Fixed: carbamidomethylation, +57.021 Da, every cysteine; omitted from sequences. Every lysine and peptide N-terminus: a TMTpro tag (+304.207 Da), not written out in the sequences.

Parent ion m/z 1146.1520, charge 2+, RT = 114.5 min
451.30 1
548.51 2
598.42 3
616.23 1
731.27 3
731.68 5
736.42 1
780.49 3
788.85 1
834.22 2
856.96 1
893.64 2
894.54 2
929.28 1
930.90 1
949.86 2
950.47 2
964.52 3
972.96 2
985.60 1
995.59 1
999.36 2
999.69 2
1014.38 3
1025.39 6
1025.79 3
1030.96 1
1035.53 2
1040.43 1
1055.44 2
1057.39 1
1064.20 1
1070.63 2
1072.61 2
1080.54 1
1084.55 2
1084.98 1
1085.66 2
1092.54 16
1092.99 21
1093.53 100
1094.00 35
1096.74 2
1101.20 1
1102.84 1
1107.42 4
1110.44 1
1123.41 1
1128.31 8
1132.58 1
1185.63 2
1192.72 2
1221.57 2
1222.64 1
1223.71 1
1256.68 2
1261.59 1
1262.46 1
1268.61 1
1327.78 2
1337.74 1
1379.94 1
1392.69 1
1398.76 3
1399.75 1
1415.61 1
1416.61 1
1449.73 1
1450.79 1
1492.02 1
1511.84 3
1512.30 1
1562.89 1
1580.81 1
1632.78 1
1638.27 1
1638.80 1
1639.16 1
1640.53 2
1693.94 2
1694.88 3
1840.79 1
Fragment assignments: 598.42 -> y2 +FK, 1185.63 -> y7, 1398.76 -> y10 +AAA, 1511.84 -> y11 +L, 780.49 -> b4, 893.64 -> b5 +L, 964.52 -> b6 +A, 1221.57 -> b9 +AAD, 1693.94 -> b13, 1222.64 -> b9 13C, 1399.75 -> y10 13C, 1694.88 -> b13 13C
Matches: {"FNTLLAAADDLMLFK": 0.90}
Modified residues: only the fixed ones | Elemental formula: C94[13C]14H173N19[15N]4O28S | Theoretical neutral mass: 2290.2892 Da | Mass error: +0.1 ppm | Bond coverage: 6 of 14 | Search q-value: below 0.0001 | Residues whose order the peaks leave open: F1-L4, D10-L13, F14-K15

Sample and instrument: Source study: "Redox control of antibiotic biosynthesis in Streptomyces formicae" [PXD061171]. Sample organism: Streptomyces formicae. Recorded for this sample: material: whole-cell biomass; medium: SFM agar; time: 5 days growth. Proteins were subjected to digestion with trypsin. How were the spectra acquired? On Orbitrap Eclipse, using CID. Fragment masses are of low resolution, good to about 0.5 m/z.